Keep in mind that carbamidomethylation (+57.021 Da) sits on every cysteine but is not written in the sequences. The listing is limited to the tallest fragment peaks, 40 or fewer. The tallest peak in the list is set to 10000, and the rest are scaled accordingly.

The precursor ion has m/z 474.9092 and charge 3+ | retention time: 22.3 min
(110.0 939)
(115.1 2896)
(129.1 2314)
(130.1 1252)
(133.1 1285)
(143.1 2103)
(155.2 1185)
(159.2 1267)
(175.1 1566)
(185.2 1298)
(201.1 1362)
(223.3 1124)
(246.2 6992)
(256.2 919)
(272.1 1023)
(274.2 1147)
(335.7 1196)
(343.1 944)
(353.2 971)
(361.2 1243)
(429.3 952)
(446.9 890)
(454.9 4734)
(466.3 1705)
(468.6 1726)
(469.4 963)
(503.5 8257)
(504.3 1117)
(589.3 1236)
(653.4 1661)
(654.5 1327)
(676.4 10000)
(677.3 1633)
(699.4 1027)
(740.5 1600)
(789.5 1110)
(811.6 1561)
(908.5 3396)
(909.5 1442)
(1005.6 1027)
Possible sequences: {"AASSTPPASPFHPR": "firm, 99%"}
PTMs: none
Calculated mass: 1421.7052 Da
Precursor error: +0.4 ppm
Bond coverage: 10 of 13
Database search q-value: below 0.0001
Taxon: Toxoplasma gondii
Neutral mass: 1421.706 Da
Labelled peaks: 175.1 y1 | 272.1 y2 | 653.4 y5 | 740.5 y6 | 811.6 y7 | 908.5 y8 | 454.9 y8^2 | 1005.6 y9 | 503.5 y9^2 | 676.4 y13^2 | 143.1 b2 | 159.2 b4^2 | 115.1 a2 | 110.0 imm(H) | 909.5 y8 M+1

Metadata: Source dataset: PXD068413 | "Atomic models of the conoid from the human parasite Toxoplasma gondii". Sample source (organism): Toxoplasma gondii. Protease for the digest: trypsin. The spectra were recorded on Orbitrap Eclipse. Fragment tolerance: 0.5 m/z.